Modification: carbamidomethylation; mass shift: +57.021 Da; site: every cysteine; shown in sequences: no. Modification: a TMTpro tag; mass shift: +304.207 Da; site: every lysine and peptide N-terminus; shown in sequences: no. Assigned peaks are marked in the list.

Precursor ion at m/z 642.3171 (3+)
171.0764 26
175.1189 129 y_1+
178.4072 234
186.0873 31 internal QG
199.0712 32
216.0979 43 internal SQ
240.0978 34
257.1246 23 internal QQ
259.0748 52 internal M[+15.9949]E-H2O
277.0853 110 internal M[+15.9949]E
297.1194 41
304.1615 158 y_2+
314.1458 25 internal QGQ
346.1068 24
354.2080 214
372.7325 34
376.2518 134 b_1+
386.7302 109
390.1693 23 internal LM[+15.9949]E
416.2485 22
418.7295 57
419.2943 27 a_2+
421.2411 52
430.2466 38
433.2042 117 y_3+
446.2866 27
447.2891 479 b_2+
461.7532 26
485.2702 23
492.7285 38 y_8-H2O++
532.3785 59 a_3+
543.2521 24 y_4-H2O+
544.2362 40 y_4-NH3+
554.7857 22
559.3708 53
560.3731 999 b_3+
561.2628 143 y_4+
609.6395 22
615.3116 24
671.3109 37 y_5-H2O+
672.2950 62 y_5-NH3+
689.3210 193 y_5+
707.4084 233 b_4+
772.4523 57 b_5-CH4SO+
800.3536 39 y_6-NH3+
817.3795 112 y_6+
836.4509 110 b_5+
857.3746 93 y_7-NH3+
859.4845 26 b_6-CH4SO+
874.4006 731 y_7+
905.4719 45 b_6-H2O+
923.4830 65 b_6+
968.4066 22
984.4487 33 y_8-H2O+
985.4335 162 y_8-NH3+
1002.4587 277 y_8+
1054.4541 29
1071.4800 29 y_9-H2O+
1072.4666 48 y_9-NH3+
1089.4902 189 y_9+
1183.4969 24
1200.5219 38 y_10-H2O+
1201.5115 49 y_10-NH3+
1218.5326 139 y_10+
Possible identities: {"AALM[+15.9949]ESQGQQQEER": "99%"}
PTMs: oxidation on M4
Calculated mass: 1923.9281 Da
Precursor mass error: +0.7 ppm
Intensity explained: 82%
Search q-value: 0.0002
Organism: Homo sapiens
Precursor neutral mass: 1923.929 Da
Order not fixed by the main ion series: none

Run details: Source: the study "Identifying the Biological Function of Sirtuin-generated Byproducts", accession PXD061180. Source species: Homo sapiens. Experimental condition: strain: HCT116; material: cell lysate; extract: soluble fraction after 48-58 °C heat gradient; multiplexed treatments: water control, O-acetyl-ADP-ribose, ADP-ribose, nicotinamide, NAD, AMP (1 mM each). Digestion of the proteins employed trypsin. MS2 spectra: HCD, acquired on Orbitrap Fusion Lumos.